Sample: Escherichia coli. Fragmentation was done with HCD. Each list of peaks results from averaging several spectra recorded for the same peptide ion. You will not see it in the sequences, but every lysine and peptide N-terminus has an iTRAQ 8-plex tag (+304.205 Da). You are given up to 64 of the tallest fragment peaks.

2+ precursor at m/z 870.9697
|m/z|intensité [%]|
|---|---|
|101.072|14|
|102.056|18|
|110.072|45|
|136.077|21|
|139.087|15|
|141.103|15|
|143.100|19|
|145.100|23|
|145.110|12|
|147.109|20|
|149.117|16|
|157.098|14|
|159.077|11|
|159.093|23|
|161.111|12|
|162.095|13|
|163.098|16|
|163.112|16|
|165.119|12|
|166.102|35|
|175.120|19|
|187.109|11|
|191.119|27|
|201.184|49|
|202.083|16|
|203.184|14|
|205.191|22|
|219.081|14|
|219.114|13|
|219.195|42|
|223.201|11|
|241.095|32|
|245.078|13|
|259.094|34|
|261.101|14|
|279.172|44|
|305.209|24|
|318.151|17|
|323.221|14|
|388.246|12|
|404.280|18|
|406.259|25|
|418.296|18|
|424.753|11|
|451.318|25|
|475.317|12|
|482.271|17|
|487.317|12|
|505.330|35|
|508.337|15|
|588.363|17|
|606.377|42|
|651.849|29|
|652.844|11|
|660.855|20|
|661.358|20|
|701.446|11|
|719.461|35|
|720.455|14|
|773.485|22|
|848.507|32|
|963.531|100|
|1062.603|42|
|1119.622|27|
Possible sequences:
1. TVTIEDVGNSAAFL (almost certain, 99%)
PTMs: only the fixed ones; Formula: C70[13C]7H125N18[15N]O26; Protein's organism: Escherichia coli
Peak identities:
- 102.06: imm. E
- 279.17: y2
- 305.21: intact tag
- 406.26: b1
- 487.32: b2-H2O
- 505.33: b2
- 588.36: b3-H2O
- 606.38: b3
- 701.45: b4-H2O
- 719.46: b4
- 720.46: b4 isotope
- 848.51: b5
- 963.53: b6
- 1062.60: b7
- 1119.62: b8